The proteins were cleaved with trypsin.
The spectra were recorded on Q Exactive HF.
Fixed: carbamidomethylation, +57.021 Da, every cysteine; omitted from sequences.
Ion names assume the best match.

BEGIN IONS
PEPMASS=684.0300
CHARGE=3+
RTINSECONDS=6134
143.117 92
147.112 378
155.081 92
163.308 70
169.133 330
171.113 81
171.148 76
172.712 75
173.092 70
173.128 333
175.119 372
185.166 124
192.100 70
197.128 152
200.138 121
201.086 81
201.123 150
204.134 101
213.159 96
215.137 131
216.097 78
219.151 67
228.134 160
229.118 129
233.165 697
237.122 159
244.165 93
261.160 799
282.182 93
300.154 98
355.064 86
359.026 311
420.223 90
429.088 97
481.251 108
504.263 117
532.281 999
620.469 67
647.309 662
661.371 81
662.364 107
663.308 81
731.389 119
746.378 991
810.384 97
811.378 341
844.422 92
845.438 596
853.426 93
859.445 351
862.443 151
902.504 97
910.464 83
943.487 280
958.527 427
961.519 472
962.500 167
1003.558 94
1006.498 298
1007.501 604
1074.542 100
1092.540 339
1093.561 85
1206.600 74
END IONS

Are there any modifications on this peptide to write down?
None.

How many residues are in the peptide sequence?
The peptide is 19 residues long.

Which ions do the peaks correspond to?
173.09 [a2], 173.13 [internal-IS-CO], 175.12 [y1], 185.17 [internal-LV-CO], 201.09 [b2], 201.12 [internal-IS], 213.16 [internal-LV], 282.18 [internal-APL], 481.25 [b9(2+)], 532.28 [y5], 647.31 [y6], 661.37 [b6], 662.36 [internal-PLHISN], 746.38 [y7], 844.42 [b8-H2O], 845.44 [y8], 862.44 [b8], 943.49 [b9-H2O], 958.53 [y9], 961.52 [b9], 1074.54 [b10-H2O], 1092.54 [b10], 1093.56 [b10 isotope]

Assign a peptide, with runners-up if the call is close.
EAPLHISNVMLVVDGQATR (prob. 0.99)

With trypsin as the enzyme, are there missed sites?
There are none.

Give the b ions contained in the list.
b2, b6, b8, b9 and b10.

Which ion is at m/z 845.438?
Ion: y8. m/z: 845.438. Corresponds to the last 8 residues (VVDGQATR), charge 1+.

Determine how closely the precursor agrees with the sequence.
Theory gives m/z 684.0298; the error is then +0.2 ppm.